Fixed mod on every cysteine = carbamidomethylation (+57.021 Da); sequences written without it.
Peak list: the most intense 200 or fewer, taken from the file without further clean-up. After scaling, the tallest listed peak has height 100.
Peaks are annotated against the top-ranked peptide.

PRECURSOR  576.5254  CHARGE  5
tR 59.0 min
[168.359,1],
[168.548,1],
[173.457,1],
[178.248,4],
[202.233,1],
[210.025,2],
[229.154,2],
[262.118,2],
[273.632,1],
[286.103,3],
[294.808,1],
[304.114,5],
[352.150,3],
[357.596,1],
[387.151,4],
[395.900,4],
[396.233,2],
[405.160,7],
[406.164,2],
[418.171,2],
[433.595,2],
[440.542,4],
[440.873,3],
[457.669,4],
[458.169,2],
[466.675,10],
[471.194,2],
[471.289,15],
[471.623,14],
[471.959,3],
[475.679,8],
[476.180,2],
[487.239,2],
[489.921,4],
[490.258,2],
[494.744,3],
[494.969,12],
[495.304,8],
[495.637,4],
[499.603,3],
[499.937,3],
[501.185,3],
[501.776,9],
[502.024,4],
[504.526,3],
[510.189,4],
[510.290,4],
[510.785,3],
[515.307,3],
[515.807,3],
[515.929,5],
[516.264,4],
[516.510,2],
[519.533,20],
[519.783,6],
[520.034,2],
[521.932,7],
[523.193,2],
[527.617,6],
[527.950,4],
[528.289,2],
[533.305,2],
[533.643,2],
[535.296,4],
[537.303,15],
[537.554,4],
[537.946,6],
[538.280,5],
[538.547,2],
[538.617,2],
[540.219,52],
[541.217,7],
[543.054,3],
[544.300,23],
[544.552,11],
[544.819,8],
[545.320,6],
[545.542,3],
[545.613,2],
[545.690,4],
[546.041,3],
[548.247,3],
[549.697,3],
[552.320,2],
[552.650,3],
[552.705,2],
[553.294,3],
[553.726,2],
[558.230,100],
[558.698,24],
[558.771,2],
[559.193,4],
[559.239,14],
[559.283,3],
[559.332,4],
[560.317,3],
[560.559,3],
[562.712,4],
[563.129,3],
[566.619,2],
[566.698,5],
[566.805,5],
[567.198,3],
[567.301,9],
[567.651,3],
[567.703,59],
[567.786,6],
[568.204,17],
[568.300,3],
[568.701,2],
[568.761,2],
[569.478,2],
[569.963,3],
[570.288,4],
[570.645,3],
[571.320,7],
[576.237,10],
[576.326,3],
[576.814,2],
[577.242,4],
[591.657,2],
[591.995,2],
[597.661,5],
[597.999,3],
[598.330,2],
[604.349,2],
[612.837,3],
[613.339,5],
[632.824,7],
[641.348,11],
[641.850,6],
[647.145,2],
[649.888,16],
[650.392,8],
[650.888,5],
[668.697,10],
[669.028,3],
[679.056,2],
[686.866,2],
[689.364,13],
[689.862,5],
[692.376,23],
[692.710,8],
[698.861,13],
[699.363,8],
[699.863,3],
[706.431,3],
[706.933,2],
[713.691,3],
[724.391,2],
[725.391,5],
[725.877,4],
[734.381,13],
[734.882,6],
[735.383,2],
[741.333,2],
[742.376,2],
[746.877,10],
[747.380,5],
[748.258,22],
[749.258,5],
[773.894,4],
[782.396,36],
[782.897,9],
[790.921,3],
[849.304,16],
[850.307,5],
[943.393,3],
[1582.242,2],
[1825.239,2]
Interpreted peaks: 649.89 is b13++, 471.29 is b14+++, 471.62 is b14+++ isotope, 698.86 is y14++, 734.38 is y15++, 494.97 is b15+++, 641.35 is y13++, 544.82 is b11++, 650.39 is b13++ isotope, 699.36 is y14++ isotope, 495.30 is b15+++ isotope, 571.32 is b18+++, 734.88 is y15++ isotope, 545.32 is b11++ isotope, 641.85 is y13++ isotope, 527.62 is y16+++, 650.89 is b13++ 2nd isotope, 597.66 is y18+++, 527.95 is y16+++ isotope, 395.90 is b12+++, 725.88 is y15-NH3++, 489.92 is y15+++, 495.64 is b15+++ 2nd isotope, 510.29 is internal PIIAD, 706.43 is b14++, 612.84 is y12++, 790.92 is y16++, 471.96 is b14+++ 2nd isotope, 699.86 is y14++ 2nd isotope, 598.00 is y18+++ isotope, 552.65 is b17+++ isotope, 604.35 is b19+++, 490.26 is y15+++ isotope, 552.32 is b17+++, 735.38 is y15++ 2nd isotope, 706.93 is b14++ isotope, 533.31 is b16+++, 533.64 is b16+++ isotope, 433.60 is b13+++, 598.33 is y18+++ 2nd isotope, 396.23 is b12+++ isotope, 528.29 is y16+++ 2nd isotope
Ranking:
  HVARVANALGVPIIADGGVQNSGHITKAL	probable, 90%
Modifications: none
Elemental formula: C126H212N40O37
Precursor error: -1.1 ppm
Intensity explained: 21%
Bonds covered: 9 of 28
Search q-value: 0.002
Taxon: Chlamydomonas reinhardtii
Precursor neutral mass: 2877.591 Da
Stretches of unproven order: H1-V11, Q20-L29

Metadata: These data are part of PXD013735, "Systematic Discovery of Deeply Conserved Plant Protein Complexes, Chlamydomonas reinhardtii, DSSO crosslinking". Sample: Chlamydomonas reinhardtii. Recorded for this sample: run type: fraction series; strain: UTEX 90; material: whole-cell native extract; treatment: DSSO crosslinking (0.5 mM, 1 hour); extract: size exclusion chromatography fraction of native extract; fraction: SEC fraction 16. The digest was prepared with chymotrypsin. Mass spectrometer: Orbitrap Fusion Lumos. Fragmentation method: CID.